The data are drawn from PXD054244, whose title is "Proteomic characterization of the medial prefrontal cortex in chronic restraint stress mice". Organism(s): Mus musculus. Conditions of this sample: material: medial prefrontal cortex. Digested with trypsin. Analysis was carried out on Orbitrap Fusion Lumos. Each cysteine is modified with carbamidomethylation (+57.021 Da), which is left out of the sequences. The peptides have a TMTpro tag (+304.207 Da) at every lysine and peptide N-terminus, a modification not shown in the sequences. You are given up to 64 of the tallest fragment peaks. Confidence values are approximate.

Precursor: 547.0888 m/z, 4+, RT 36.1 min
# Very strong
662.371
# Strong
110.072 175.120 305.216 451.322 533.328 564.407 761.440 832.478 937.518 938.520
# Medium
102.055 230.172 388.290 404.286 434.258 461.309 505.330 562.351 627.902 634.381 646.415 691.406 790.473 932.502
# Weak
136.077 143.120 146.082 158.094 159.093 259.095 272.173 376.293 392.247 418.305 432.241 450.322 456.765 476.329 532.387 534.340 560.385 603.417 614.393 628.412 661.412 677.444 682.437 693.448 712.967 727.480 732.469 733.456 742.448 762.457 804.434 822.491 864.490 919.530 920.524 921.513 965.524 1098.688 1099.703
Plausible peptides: {"VEEVAVKEEIK": "confident, 99%"}
PTMs: only the fixed ones
Mass error: +3.4 ppm
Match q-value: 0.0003
Organism: Mus musculus
Stretches of unproven order: none
Peak annotations:
451.322,y1
564.407,y2
693.448,y3
822.491,y4
627.902,y5 2+
404.286,b1
533.328,b2
662.371,b3
761.440,b4
832.478,b5
376.293,a1
505.330,a2
634.381,a3
603.417,int AVK
102.055,imm E
305.216,tag ion